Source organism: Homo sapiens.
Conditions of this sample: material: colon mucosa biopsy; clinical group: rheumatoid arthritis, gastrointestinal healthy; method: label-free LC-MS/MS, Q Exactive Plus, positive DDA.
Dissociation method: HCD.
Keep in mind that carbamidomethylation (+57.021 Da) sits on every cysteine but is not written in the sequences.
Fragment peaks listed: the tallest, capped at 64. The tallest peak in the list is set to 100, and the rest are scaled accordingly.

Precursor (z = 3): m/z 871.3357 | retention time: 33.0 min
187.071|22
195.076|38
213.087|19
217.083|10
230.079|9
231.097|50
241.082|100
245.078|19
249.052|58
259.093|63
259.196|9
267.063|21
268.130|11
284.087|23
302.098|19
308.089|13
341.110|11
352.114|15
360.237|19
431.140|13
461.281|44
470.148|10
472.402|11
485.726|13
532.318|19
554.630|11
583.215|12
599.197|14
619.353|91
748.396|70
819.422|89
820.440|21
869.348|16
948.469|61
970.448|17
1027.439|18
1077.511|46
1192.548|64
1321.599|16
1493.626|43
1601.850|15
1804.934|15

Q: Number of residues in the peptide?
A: Number of residues: 24.

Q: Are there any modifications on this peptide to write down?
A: No reportable modification.

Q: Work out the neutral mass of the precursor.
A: The value is 2610.985 Da, the product of (m/z − 1.00728) and 3.

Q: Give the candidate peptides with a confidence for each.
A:
1) EEEGDGEEEDGDEDEEAESATGKR - very strong, 99%

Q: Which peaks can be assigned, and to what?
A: int. EG at 187.071, int. ES at 217.083, int. GDG at 230.079, a2 at 231.097, b2-H2O at 241.082, int. ED at 245.078, b2 at 259.093, int. EGD-H2O at 284.087, int. EGD at 302.098, y3 at 360.237, int. EEGD at 431.140, y4 at 461.281, y5 at 532.318, b6-H2O at 599.197, y6 at 619.353, y7 at 748.396, y8 at 819.422, y16++ at 869.348, y9 at 948.469, y10 at 1077.511, y11 at 1192.548, y12 at 1321.599, y14 at 1493.626